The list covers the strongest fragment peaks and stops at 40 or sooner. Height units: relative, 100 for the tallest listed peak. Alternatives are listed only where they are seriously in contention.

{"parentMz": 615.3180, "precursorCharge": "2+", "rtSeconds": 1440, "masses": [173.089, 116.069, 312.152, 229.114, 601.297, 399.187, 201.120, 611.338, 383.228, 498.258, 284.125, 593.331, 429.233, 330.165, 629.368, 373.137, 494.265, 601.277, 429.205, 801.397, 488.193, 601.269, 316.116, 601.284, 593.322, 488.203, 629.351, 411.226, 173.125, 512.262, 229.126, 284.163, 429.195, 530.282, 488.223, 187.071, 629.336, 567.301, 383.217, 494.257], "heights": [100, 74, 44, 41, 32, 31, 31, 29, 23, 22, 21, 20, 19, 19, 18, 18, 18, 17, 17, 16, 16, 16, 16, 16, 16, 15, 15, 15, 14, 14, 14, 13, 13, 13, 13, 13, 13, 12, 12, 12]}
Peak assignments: 116.07 is y1; 173.09 is y2; 488.20 is y5; 601.28 is y6; 801.40 is y8; 229.11 is b2; 330.17 is b3; 429.23 is b4; 530.28 is b5; 629.35 is b6; 284.13 is y3-H2O; 312.15 is b3-H2O; 411.23 is b4-H2O; 512.26 is b5-H2O; 611.34 is b6-H2O; 201.12 is a2; 187.07 is internal DA; 316.12 is internal DAE; 373.14 is internal DAEG; 429.20 is internal LDAE
Proposed sequence: IDTVTVLDAEGP (confidence 99%)
PTMs: none | Elemental formula: C53H88N12O21 | Calculated mass: 1228.6187 Da | Precursor mass error: +2.2 ppm | Share of listed intensity explained: 61% | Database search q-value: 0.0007 | Neutral mass: 1228.621 Da | Order not shown by the fragments: I1-D2, D8-E10

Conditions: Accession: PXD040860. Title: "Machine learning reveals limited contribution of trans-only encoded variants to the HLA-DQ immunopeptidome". The specimen is from Homo sapiens. Experimental condition: run type: fraction series; strain: IHW09060; material: HLA-homozygous B lymphoblastoid cells; medium: RPMI with 15% fetal bovine serum and sodium pyruvate; extract: HLA-DQ-bound peptides (SPVL3 antibody affinity eluate); fraction: RP-HPLC fraction 21. Proteolytic digestion was not part of the sample preparation. The experiment used TripleTOF 5600 as its mass spectrometer.